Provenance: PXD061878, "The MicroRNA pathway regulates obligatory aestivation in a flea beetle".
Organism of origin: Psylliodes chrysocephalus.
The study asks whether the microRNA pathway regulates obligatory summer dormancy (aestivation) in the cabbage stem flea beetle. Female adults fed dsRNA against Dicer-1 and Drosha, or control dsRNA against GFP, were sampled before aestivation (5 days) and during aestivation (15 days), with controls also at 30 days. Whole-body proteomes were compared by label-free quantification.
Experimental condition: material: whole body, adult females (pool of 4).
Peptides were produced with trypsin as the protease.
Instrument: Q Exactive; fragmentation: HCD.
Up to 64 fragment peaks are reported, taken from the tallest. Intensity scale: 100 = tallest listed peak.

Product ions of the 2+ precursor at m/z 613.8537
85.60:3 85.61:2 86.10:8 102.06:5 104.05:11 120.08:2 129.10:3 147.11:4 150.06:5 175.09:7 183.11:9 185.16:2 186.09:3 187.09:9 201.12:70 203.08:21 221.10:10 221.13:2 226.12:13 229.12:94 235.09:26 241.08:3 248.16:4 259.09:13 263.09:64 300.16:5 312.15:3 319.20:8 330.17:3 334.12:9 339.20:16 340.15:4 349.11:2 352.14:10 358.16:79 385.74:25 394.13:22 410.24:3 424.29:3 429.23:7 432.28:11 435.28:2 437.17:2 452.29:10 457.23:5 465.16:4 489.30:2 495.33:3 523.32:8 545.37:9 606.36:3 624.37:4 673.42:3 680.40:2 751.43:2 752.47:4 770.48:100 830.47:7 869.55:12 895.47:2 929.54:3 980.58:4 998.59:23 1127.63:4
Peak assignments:
86.10 L/I immonium
102.06 E immonium
129.10 y1-H2O
147.11 y1
201.12 a2
226.12 int. PQ
229.12 b2
241.08 int. EE-H2O
248.16 y2
259.09 int. EE
319.20 y3
330.17 a3
339.20 int. PQL
340.15 b3-H2O
358.16 b3
385.74 y7^2
429.23 a4
432.28 y4
435.28 y8^2
452.29 int. PQLL
457.23 b4
523.32 int. PQLLA
545.37 y5
624.37 int. PQLLAT
673.42 y6
752.47 y7-H2O
770.48 y7
869.55 y8
980.58 y9-H2O
998.59 y9
1127.63 y10
Possible peptides:
1. VEEVPQLLATK (confidence 0.99)
Modifications: none
Chemical formula: C55H95N13O18
Calculated monoisotopic mass: 1225.6918 Da
Precursor error: +0.9 ppm
Backbone bonds with an ion: 10 of 10
Neutral mass: 1225.693 Da
Probably co-isolated: ADLVNNLGTIAK (2+), giving b3 300.16, y5 489.30, y8 830.47, y9 929.54